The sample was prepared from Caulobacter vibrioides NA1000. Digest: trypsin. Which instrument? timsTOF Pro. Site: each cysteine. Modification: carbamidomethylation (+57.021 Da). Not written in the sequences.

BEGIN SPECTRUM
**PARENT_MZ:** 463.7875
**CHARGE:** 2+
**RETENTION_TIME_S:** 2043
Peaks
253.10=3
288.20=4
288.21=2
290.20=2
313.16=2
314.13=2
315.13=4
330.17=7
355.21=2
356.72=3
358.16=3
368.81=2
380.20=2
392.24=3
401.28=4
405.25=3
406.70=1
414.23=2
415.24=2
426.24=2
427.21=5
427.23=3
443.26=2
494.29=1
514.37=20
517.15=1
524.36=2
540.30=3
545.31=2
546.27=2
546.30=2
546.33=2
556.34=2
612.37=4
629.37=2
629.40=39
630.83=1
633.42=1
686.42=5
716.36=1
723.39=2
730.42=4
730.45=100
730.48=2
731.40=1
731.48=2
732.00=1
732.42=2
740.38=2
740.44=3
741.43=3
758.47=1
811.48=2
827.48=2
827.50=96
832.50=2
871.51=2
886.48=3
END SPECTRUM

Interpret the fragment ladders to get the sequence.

Given a precursor m/z of 463.7875 and a charge of 2+, the neutral mass equals 925.560 Da.

y fragments, read from the C-terminus, starting with one water and one proton (19.018):
y2 288.20: +269.18 = maybe L/I + R; order not shown
y3 401.28: +113.08 = L/I
y4 514.37: +113.09 = L/I
y5 629.40: +115.03 = D
y6 730.45: +101.05 = T
y7 827.50: +97.05 = P
MH+ exceeds the last y ion by 99.07, corresponding to V

So far the sequence reads VPTDLL[269.18], with masses in place of the unread parts. Mass does not tell L from I, so L stands for either.

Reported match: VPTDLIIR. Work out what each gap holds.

IR accounts for the 269.18 gap (calc. 269.185).
Total: 925.560 Da calculated, 925.560 Da from the precursor.

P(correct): 99%
Ions assigned: 730.45 [y6], 827.50 [y7], 629.40 [y5], 514.37 [y4], 427.21 [int. PTDL], 612.37 [y5-NH3], 401.28 [y3], 288.20 [y2], 356.72 [y6-H2O++], 405.25 [y7-H2O++], 540.30 [int. PTDLI], 314.13 [int. PTD]